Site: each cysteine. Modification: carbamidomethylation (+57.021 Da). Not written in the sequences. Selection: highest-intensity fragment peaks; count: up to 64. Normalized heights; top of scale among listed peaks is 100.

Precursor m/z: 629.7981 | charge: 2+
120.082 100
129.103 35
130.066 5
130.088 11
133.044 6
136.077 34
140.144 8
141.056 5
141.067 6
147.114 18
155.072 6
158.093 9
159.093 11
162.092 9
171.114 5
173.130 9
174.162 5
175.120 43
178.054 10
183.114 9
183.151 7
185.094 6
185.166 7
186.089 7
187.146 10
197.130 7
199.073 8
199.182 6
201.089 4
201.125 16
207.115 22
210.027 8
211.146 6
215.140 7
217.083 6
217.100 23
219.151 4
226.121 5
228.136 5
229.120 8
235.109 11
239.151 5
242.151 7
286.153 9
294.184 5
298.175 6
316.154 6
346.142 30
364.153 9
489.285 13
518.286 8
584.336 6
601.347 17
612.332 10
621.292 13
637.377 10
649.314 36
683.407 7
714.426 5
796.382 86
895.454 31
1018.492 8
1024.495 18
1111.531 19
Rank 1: FSEVFCSVQR, confident, 99%
Monoisotopic mass: 1257.5812 Da
Precursor error: +0.3 ppm
Intensity explained: 59%
Measured neutral mass: 1257.582 Da
Peak labels: 120.082 = F immonium, 133.044 = C(cam) immonium, 158.093 = y1-NH3, 175.120 = y1, 199.073 = internal SE-H2O, 201.125 = internal EV-CO, 207.115 = a2, 217.083 = internal SE, 217.100 = b2-H2O, 228.136 = internal VQ, 229.120 = internal EV, 235.109 = b2, 286.153 = y2-NH3, 316.154 = y5-H2O²⁺, 346.142 = b3-H2O, 364.153 = b3, 489.285 = y4, 621.292 = p-NH3²⁺, 649.314 = y5, 796.382 = y6, 895.454 = y7, 1024.495 = y8, 1111.531 = y9

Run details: Species: Homo sapiens. Sample details: strain: Jurkat clone E6-1; material: cells; medium: RPMI-1640 with 10% FBS. Digestion was done with trypsin. Spectra from Q Exactive. Peaks come from MaxQuant's processed lists, in which most multiply charged fragments are given as 1+.